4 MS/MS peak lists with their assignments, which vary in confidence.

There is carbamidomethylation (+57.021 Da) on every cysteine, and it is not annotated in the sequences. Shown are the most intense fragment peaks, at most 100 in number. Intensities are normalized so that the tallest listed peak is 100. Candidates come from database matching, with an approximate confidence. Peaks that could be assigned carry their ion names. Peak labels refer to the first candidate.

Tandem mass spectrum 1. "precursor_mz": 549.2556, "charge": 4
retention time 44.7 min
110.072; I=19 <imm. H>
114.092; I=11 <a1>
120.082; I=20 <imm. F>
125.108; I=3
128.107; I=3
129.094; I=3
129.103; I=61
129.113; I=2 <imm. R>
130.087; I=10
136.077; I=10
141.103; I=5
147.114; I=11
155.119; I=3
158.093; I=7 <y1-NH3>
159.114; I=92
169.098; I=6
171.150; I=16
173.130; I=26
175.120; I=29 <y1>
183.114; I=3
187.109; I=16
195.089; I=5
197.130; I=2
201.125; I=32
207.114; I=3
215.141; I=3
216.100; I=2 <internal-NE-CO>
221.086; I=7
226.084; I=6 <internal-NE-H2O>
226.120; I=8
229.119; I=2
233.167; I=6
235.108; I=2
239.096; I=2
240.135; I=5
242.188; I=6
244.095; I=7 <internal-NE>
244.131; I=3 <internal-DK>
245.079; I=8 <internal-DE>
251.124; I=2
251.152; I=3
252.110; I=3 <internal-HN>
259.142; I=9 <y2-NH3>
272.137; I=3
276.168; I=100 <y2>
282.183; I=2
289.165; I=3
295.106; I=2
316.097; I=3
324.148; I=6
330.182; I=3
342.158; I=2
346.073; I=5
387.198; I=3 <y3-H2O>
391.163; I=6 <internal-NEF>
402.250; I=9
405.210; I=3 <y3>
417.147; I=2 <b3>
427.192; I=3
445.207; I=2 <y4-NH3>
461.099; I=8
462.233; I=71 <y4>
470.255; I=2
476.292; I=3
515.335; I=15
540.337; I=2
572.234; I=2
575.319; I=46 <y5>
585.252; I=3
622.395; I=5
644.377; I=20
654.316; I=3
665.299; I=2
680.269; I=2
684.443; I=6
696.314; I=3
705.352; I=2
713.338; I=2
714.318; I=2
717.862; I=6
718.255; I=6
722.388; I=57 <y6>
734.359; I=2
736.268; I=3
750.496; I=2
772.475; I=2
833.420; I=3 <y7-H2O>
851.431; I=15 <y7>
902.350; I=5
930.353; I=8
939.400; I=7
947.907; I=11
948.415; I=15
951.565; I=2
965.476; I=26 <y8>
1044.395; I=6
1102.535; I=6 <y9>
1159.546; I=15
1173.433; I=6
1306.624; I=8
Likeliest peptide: (+42.01)-VCDEDKFRHNEFIGETR
P(correct): 0.99
Elemental formula: C93H140N28O32S; Theoretical neutral mass: 2192.9909 Da; Precursor error: +1.1 ppm; Intensity explained: 44%

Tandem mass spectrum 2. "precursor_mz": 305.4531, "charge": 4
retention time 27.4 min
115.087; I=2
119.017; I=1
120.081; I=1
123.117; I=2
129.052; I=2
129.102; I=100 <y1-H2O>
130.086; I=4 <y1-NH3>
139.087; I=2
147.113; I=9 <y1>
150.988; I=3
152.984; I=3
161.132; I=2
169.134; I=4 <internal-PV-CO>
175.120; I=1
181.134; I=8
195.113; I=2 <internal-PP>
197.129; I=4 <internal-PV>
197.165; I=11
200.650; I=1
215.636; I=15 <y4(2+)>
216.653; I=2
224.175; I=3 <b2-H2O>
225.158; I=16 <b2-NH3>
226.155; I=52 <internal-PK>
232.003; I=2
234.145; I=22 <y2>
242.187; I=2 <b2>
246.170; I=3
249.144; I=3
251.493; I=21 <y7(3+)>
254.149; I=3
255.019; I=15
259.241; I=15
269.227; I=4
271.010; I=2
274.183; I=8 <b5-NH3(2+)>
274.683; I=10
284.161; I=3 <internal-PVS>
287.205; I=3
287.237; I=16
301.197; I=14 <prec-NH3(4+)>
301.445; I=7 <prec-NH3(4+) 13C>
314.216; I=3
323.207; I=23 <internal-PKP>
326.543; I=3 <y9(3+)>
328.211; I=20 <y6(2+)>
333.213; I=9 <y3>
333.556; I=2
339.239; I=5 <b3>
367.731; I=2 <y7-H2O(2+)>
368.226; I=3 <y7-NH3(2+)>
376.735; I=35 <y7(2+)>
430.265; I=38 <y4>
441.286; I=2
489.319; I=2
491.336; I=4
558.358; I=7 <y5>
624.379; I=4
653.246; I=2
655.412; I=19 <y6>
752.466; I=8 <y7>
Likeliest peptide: KLPKPPKPVSK
P(correct): 0.99
Elemental formula: C58H103N15O13; Theoretical neutral mass: 1217.7860 Da; Precursor error: -2.2 ppm; Intensity explained: 77%

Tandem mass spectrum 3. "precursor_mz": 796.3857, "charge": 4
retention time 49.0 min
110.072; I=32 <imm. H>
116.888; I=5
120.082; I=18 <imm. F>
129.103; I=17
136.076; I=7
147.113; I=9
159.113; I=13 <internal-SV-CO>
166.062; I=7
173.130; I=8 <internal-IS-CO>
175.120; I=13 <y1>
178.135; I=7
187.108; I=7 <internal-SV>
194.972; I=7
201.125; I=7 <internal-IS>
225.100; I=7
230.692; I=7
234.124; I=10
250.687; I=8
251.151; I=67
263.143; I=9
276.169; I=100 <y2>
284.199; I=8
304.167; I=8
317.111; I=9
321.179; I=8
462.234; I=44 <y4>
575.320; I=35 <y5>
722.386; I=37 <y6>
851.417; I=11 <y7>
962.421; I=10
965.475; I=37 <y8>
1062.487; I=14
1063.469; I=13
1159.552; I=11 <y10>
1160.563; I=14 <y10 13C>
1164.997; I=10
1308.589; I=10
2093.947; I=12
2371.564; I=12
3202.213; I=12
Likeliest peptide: M(+15.99)QRKTLRISVCDEDKFGHNEFIGETR
P(correct): 0.90
Elemental formula: C134H216N42O44S2; Theoretical neutral mass: 3181.5397 Da; Precursor error: -8.2 ppm; Intensity explained: 57%

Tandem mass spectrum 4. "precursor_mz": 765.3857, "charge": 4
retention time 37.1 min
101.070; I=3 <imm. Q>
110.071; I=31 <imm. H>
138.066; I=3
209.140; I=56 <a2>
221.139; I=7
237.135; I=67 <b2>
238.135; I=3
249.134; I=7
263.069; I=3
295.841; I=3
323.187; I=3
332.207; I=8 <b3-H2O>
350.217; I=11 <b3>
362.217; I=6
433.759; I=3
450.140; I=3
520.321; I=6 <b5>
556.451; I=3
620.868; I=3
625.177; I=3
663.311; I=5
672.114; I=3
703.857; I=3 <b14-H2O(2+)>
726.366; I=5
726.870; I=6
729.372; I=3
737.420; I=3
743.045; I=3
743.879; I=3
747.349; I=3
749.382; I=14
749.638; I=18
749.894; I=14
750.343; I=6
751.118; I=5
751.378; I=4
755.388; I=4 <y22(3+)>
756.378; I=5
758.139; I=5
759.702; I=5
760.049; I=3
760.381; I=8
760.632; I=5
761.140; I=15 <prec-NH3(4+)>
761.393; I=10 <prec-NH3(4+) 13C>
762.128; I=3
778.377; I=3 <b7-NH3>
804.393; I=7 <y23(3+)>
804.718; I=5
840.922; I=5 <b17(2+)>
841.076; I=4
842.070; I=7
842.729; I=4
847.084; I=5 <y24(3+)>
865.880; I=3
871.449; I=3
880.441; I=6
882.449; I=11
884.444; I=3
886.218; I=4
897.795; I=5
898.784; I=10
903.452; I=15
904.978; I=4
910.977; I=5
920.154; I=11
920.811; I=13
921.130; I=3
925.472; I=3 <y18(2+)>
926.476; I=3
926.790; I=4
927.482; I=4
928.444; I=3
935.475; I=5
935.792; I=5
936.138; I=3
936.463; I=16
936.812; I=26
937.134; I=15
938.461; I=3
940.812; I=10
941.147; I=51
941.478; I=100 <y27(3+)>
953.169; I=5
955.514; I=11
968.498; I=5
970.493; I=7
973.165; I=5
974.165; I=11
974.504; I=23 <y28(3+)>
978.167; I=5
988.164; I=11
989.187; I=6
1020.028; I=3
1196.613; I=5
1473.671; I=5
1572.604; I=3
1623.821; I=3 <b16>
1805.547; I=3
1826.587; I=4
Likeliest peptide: HVIGLQM(+15.99)GSNRGASQAGMTGYGRPRQIIS
P(correct): 0.65
Lower-ranked matches: HVIGLQMGSNRGASQAGM(+15.99)TGYGRPRQIIS - 0.25
The doubt is over which residue is modified.

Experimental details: The sample comes from Homo sapiens. Fragmentation: HCD.